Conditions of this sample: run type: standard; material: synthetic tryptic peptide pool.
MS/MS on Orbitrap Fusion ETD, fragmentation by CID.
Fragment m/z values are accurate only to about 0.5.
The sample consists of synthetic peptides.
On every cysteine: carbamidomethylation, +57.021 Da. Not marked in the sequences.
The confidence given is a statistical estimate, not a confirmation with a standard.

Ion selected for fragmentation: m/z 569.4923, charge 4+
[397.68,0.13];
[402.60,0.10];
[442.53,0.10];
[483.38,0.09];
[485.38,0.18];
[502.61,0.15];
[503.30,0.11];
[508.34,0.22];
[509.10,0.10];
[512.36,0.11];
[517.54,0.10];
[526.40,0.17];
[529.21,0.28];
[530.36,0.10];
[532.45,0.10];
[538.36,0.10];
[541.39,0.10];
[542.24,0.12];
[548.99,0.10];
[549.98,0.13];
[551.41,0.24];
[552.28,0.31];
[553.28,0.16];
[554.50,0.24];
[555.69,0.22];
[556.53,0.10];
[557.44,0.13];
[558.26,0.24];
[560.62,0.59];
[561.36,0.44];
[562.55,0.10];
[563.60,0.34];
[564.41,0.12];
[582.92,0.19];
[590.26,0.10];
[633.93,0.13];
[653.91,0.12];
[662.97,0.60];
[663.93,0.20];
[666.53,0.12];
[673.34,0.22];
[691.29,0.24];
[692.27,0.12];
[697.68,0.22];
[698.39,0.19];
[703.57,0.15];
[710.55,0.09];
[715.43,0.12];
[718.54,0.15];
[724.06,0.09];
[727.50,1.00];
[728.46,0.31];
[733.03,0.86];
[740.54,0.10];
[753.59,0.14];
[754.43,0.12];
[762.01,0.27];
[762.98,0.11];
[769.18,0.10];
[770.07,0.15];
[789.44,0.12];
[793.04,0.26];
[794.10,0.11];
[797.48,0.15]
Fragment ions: 582.92 -> y9++; 662.97 -> y10++; 727.50 -> y11++; 793.04 -> y12++; 590.26 -> b5+; 691.29 -> b6+; 692.27 -> b6+ iso1
Peptide: MEAEETMECLQEFPEHHK
ID confidence: very high
Mods: only the fixed ones | Theoretical neutral mass: 2273.9391 Da | Precursor error: +0.4 ppm | Intensity explained: 20% | Backbone bonds with an ion: 5 of 17 | Measured neutral mass: 2273.940 Da | Stretches of unproven order: M1-E5, L10-K18